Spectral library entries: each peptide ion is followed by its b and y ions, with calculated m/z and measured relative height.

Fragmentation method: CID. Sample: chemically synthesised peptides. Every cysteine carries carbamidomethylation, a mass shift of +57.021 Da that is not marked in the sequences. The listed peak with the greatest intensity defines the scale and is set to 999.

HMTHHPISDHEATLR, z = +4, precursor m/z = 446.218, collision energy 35
175.119 70 y1
195.129 60 y3^2+
254.110 10 b4^2+
269.107 100 b2
288.203 50 y2
295.169 20 y5^2+
322.640 260 b5^2+
352.828 20 b9^3+
363.698 170 y6^2+
370.154 70 b3
371.166 30 b6^2+
380.200 999 y10^3+
389.251 300 y3
398.514 390 b10^3+
421.212 320 y7^2+
425.886 370 y11^3+
427.708 230 b7^2+
460.288 340 y4
464.728 140 y8^2+
465.207 170 b12^3+
471.573 180 y12^3+
498.890 40 b13^3+
505.255 50 y13^3+
507.213 230 b4
521.270 100 y9^2+
528.738 190 b9^2+
536.584 50 b14^3+
548.935 70 y14^3+
569.796 699 y10^2+
589.330 240 y5
597.267 559 b10^2+
638.326 80 y11^2+
644.272 240 b5
661.788 10 b11^2+
726.389 20 y6
928.448 40 y8
1056.468 20 b9

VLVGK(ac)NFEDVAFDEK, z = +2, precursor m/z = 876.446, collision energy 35
276.155 70 y2
312.228 30 b3
391.182 180 y3
538.251 300 y4
539.355 150 b5
609.288 529 y5
653.398 60 b6
692.325 60 y11^2+
708.356 190 y6
720.836 110 y12^2+
770.370 999 y13^2+
800.466 70 b7
823.383 250 y7
826.912 100 y14^2+
929.509 70 b8
952.426 290 y8
1044.536 150 b9
1099.494 300 y9
1143.604 210 b10
1213.537 719 y10
1214.642 340 b11
1361.710 130 b12
1383.643 90 y11
1440.664 509 y12
1476.737 90 b13
1539.733 100 y13
1605.780 30 b14

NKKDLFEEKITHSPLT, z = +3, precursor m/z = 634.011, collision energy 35
243.145 73 b2
330.202 171 y3
371.240 24 b3
373.713 24 b6^2+
417.234 122 y4
438.235 49 b7^2+
448.764 24 y8^2+
486.267 73 b4
502.756 73 b8^2+
513.285 122 y9^2+
554.293 73 y5
566.803 219 b9^2+
577.806 49 y10^2+
599.351 122 b5
651.340 24 y11^2+
655.341 73 y6
673.869 219 b11^2+
707.882 171 y12^2+
742.399 414 b12^2+
746.420 73 b6
765.396 171 y13^2+
768.425 195 y7
785.915 999 b13^2+
829.443 634 y14^2+
834.441 195 b14^2+
875.462 122 b7
890.983 463 b15^2+
893.491 24 y15^2+
896.520 49 y8
1004.505 73 b8

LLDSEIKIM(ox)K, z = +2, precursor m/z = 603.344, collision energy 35
227.175 217 b2
294.148 109 y2
342.202 261 b3
389.231 43 y6^2+
400.232 43 b7^2+
407.232 195 y3
429.234 87 b4
432.747 261 y7^2+
456.774 109 b8^2+
490.260 999 y8^2+
530.291 130 b9^2+
535.327 261 y4
546.802 521 y9^2+
558.277 217 b5
648.411 369 y5
671.361 130 b6
777.454 130 y6
799.456 43 b7
864.486 413 y7
912.540 152 b8
979.513 912 y8
1059.575 174 b9
1092.597 43 y9

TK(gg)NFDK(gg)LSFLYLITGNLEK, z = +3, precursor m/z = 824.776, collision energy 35
276.155 40 y2
331.179 20 y6^2+
344.193 40 b2
360.669 30 b5^2+
387.721 20 y7^2+
389.239 40 y3
444.263 30 y8^2+
458.236 240 b3
481.738 10 b6^2+
503.282 170 y4
525.795 20 y9^2+
538.280 40 b7^2+
560.304 999 y5
581.796 60 b8^2+
582.337 20 y10^2+
605.304 60 b4
655.330 150 b9^2+
661.352 669 y6
711.872 519 b10^2+
720.331 90 b5
755.929 70 y13^2+
774.436 719 y7
793.404 350 b11^2+
849.946 490 b12^2+
876.998 30 y14^2+
887.520 400 y8
906.488 320 b13^2+
934.512 40 y15^2+
957.012 719 b14^2+
962.469 50 b6
985.523 130 b15^2+
1008.046 30 y16^2+
1042.544 140 b16^2+
1050.583 509 y9
1065.068 50 y17^2+
1075.553 110 b7
1099.086 230 b17^2+
1162.585 40 b8
1163.667 549 y10
1186.136 120 y18^2+
1309.654 30 b9
1310.735 50 y11
1397.767 30 y12
1422.738 30 b10

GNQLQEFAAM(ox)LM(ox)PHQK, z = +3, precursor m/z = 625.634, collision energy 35
300.130 90 b3
385.205 20 y6^2+
413.214 70 b4
458.723 20 y7^2+
494.241 40 y8^2+
509.283 50 y4
529.760 70 y9^2+
541.273 20 b5
603.294 180 y10^2+
656.318 10 y5
667.815 340 y11^2+
670.315 10 b6
731.844 999 y12^2+
788.387 879 y13^2+
800.866 10 b14^2+
852.416 549 y14^2+
864.895 10 b15^2+

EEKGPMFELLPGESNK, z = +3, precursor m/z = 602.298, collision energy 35
316.156 250 y6^2+
372.698 50 y7^2+
387.187 30 b3
429.240 20 y8^2+
474.710 30 b8^2+
493.761 10 y9^2+
531.252 140 b9^2+
534.252 50 y5
541.262 20 b5
567.295 20 y10^2+
587.794 569 b10^2+
631.305 999 y6
632.816 330 y11^2+
636.321 20 b11^2+
664.831 20 b12^2+
672.302 20 b6
729.353 30 b13^2+
744.389 120 y7
819.371 10 b7
829.890 10 b15^2+
857.473 40 y8
948.413 20 b8
1061.497 50 b9
1174.581 40 b10

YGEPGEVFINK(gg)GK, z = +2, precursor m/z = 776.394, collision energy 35
350.135 40 b3
446.272 30 y3
447.187 10 b4
504.209 70 b5
560.315 120 y4
601.830 999 y10^2+
633.251 60 b6
666.351 30 y11^2+
673.399 100 y5
674.830 30 b11^2+
694.862 20 y12^2+
732.320 90 b7
820.468 230 y6
879.388 30 b8
919.536 150 y7
992.472 50 b9
1048.579 30 y8
1105.600 30 y9
1106.515 20 b10
1202.653 160 y10
1348.653 20 b11